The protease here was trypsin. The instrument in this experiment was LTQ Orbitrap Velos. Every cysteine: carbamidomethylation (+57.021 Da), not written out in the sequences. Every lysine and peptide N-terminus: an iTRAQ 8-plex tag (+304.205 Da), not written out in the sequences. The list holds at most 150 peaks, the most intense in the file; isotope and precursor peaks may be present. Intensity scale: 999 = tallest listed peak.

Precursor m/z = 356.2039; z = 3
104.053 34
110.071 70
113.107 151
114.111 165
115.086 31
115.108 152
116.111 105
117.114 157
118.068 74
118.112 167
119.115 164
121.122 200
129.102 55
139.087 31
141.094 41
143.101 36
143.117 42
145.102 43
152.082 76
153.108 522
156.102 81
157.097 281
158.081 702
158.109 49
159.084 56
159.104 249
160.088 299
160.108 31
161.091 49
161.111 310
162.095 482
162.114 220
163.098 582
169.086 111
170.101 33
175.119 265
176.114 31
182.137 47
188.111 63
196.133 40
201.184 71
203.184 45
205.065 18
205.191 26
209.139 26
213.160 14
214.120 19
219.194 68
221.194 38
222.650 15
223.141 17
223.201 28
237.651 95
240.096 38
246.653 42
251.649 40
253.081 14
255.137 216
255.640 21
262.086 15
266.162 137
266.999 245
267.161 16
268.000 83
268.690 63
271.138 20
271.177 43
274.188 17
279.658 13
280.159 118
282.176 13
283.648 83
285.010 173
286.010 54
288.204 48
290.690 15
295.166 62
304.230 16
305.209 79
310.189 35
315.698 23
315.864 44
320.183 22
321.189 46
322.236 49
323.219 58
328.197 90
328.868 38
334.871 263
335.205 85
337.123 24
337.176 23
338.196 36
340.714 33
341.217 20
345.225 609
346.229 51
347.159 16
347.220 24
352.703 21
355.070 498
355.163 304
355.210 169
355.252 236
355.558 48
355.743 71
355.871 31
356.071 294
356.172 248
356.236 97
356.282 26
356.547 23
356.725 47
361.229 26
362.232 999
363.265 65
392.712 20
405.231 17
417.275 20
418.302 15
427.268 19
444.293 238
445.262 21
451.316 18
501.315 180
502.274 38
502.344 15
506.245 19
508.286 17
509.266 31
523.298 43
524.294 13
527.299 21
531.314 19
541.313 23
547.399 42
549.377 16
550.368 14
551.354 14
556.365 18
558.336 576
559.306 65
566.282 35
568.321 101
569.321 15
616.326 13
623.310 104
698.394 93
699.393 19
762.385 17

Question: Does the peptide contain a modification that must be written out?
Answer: Yes. Modification entry: oxidation on M2.

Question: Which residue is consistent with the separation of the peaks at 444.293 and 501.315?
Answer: They sit 57.022 apart, and that matches glycine (G) (residue mass 57.021).

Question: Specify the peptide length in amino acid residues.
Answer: Length: 8 residues.

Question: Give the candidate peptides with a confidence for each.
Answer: GM[Oxidation]GGVGLR
Estimated probability: 99%

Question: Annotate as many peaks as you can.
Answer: 175.119 y1, 288.204 y2, 345.225 y3, 444.293 y4, 222.650 y4 2+, 501.315 y5, 558.336 y6, 362.232 b1, 509.266 b2, 623.310 b4, 271.177 y2-NH3, 328.197 y3-NH3, 427.268 y4-NH3, 541.313 y6-NH3, 334.871 parent-CH4SO 3+, 214.120 internal GGV, 262.086 internal M[Oxidation]GG, 271.138 internal GGVG, 104.053 imm(M), 113.107 reporter, 114.111 reporter, 115.108 reporter, 116.111 reporter, 117.114 reporter, 118.112 reporter, 119.115 reporter, 121.122 reporter, 335.205 parent-CH4SO 3+ 13C, 346.229 y3 13C

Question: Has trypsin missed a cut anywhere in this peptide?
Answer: Missed sites: 0.

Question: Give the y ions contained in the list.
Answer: y1, y2, y3, y4, y5 and y6.

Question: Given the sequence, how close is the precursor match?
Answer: From the calculated m/z, 356.2042, an error of -0.8 ppm follows.

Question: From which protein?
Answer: Uncharacterized protein (PHATRDRAFT_44332, B7FTR2), residues 421 to 428.